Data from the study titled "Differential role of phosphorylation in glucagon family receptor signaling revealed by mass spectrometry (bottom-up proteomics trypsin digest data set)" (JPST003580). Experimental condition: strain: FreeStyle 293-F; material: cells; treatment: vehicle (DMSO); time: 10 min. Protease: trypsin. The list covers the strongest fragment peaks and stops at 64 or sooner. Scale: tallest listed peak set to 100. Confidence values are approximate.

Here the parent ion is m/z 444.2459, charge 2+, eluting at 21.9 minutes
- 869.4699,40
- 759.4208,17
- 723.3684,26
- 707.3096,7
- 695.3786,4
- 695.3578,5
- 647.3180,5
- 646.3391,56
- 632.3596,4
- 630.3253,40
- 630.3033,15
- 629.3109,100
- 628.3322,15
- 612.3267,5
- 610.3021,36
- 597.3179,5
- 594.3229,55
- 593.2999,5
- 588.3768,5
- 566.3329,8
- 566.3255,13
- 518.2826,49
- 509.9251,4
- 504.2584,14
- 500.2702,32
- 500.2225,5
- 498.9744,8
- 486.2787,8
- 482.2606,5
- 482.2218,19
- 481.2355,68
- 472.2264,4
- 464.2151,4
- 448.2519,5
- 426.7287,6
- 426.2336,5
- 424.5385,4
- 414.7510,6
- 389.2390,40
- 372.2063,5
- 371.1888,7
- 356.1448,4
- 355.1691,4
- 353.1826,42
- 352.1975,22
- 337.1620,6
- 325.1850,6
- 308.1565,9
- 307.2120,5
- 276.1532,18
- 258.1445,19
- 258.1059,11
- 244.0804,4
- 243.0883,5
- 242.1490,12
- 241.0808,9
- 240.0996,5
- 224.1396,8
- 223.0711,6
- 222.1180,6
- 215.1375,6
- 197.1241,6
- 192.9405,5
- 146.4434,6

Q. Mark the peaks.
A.
mz,ion
276.1532,y2
389.2390,y3
518.2826,y4
646.3391,y5
759.4208,y6
242.1490,b2
612.3267,b5
258.1445,y2-H2O
372.2063,y3-NH3
500.2702,y4-H2O
628.3322,y5-H2O
629.3109,y5-NH3
224.1396,b2-H2O
352.1975,b3-H2O
353.1826,b3-NH3
481.2355,b4-H2O
482.2218,b4-NH3
594.3229,b5-H2O
723.3684,b6-H2O
258.1059,internal QE
371.1888,internal LQE

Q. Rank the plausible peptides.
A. {"QLQELEK": "high, 98%"}

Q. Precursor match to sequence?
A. m/z (calc) = 444.2453; error = +1.4 ppm.

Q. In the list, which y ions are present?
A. y2, y3, y4, y5 and y6.

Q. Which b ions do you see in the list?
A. b2 and b5.

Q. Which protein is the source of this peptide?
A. E3 ubiquitin-protein ligase TRIM21 (TRIM21, P19474), residues 196 to 202 (other genes whose proteins hold it: 1).